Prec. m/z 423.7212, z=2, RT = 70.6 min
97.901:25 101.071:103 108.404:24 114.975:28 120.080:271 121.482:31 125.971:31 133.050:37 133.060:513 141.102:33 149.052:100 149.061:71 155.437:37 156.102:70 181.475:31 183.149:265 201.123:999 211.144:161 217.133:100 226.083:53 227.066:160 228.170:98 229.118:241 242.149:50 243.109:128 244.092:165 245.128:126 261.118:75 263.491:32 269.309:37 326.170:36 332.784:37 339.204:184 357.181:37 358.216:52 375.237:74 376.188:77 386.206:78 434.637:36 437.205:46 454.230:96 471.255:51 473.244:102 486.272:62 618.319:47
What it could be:
1) DIFPLQN - fairly confident
PTMs: none
Theoretical neutral mass: 845.4283 Da
Share of listed intensity explained: 75%
Backbone bonds with an ion: 5 of 6
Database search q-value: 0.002
Neutral mass: 845.428 Da
Residues the ladder does not order: D1-I2
Peak identities: 133.060 -> y1, 261.118 -> y2, 471.255 -> y4, 618.319 -> y5, 229.118 -> b2, 376.188 -> b3, 473.244 -> b4, 243.109 -> y2-H2O, 244.092 -> y2-NH3, 357.181 -> y3-NH3, 454.230 -> y4-NH3, 201.123 -> a2, 183.149 -> internal PL-CO, 211.144 -> internal PL, 217.133 -> internal FP-CO, 242.149 -> internal LQ, 245.128 -> internal FP, 339.204 -> internal PLQ, 486.272 -> internal FPLQ, 101.071 -> immonium Q, 120.080 -> immonium F

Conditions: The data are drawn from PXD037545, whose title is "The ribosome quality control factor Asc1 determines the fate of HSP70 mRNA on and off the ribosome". This sample is of Saccharomyces cerevisiae origin. The study asks how the ribosome quality control factor Asc1 controls the fate of HSP70 mRNA, and which proteins interact with Asc1. FLAG-tagged Asc1 was immunoprecipitated from yeast grown under heat shock or basal conditions and the co-purifying proteins were identified by LC-MS/MS. Only one heat-shock immunoprecipitation run is in this dataset. Sample conditions: strain: BY4741; material: cell lysate; genotype: Asc1-3xFLAG tagged; treatment: heat shock 42°C; time: 1 h; medium: YPD; extract: anti-FLAG immunoprecipitation. Enzyme used for proteolysis: trypsin. The instrument was Orbitrap Fusion.